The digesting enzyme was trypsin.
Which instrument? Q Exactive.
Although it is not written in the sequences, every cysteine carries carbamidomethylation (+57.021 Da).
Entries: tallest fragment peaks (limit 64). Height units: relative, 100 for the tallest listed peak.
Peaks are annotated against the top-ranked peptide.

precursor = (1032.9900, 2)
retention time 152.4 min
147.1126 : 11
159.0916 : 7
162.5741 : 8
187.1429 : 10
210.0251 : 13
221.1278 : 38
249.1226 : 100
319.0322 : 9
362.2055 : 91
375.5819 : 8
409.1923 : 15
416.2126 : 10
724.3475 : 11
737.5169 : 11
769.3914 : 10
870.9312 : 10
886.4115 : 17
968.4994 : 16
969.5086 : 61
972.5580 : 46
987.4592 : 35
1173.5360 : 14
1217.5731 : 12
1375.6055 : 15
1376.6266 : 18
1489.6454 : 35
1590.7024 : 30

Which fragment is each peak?
y1: 147.1126
y3: 409.1923
y7: 886.4115
y8: 987.4592
y9: 1173.5360
y11: 1375.6055
y12: 1489.6454
y13: 1590.7024
b2: 249.1226
b3: 362.2055
a2: 221.1278
int LTNS: 416.2126
imm. W: 159.0916

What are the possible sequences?
#1 TFLLTNSDWTYTNVMMK (confidence 99%)

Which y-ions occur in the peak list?
y1, y3, y7, y8, y9, y11, y12 and y13.

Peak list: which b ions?
b2 and b3.

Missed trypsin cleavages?
Missed sites: 0.